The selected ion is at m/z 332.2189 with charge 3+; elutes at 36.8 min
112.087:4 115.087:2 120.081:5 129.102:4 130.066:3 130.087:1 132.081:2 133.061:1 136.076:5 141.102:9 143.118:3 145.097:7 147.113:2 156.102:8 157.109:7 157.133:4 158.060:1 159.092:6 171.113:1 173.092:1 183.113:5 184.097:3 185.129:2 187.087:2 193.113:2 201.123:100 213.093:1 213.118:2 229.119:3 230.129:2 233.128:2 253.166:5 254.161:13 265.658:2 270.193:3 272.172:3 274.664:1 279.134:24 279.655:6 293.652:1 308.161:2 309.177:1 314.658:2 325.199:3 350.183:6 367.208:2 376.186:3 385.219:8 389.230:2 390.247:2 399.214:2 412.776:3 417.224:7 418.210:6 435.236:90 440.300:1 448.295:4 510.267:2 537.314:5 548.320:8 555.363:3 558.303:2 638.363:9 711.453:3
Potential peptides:
  VAIIRTPPK - probable
Modifications: none | Calculated monoisotopic mass: 993.6335 Da | Error: +1.4 ppm | Backbone bonds with an ion: 4 of 8 | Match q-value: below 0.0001 | Organism: Mus musculus | Measured neutral mass: 993.635 Da
Fragment annotation: 112.087 = Imm-R-17; 129.102 = y1-18; 130.087 = y1-17; 143.118 = a2; 147.113 = y1; 171.113 = b2; 412.776 = y7^2; 448.295 = y8^2; 711.453 = y6

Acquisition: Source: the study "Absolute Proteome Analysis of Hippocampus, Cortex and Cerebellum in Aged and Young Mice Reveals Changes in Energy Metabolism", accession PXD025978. Sample origin: Mus musculus. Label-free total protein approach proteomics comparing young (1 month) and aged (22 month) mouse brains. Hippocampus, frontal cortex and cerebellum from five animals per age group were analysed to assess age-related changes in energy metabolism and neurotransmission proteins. Protease for the digest: trypsin. How were the spectra acquired? On Q Exactive HF, using HCD.